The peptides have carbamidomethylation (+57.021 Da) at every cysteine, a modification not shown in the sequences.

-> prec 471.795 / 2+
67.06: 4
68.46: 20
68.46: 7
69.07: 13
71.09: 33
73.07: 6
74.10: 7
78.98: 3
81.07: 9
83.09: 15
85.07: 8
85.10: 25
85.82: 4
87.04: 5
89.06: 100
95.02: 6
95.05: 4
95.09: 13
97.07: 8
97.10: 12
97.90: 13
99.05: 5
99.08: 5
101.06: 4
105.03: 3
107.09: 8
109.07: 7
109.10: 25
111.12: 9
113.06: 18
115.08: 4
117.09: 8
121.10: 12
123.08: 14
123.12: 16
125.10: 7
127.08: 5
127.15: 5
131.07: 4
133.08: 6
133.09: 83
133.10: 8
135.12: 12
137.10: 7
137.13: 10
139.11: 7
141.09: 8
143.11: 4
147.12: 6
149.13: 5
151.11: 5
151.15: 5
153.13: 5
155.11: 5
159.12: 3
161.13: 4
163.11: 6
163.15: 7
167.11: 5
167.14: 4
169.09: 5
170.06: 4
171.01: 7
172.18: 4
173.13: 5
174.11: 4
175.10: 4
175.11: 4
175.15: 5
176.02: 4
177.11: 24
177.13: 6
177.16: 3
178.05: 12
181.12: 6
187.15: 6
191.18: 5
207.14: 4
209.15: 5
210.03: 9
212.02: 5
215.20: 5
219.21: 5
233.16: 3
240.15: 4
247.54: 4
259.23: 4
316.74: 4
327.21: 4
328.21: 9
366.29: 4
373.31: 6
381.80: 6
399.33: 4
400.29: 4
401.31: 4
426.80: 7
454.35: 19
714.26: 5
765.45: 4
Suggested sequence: AAALTALRR
Probability: 0.60
Lower-ranked matches: n/a
Measured neutral mass: 941.575 Da
Marked peaks:
b(4) 327.21

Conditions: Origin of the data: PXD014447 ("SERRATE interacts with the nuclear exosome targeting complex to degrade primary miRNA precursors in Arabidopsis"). The sample is from Arabidopsis thaliana. Flowers ground in liquid nitrogen, lysed, anti-GFP or anti-FLAG magnetic microbead IP (μMACS), elution, trypsin digestion; nanoLC-MS/MS on EASY-nanoLC-1000 with Q Exactive Plus; Mascot/Proline, spectral counting. Proteins were subjected to digestion with trypsin.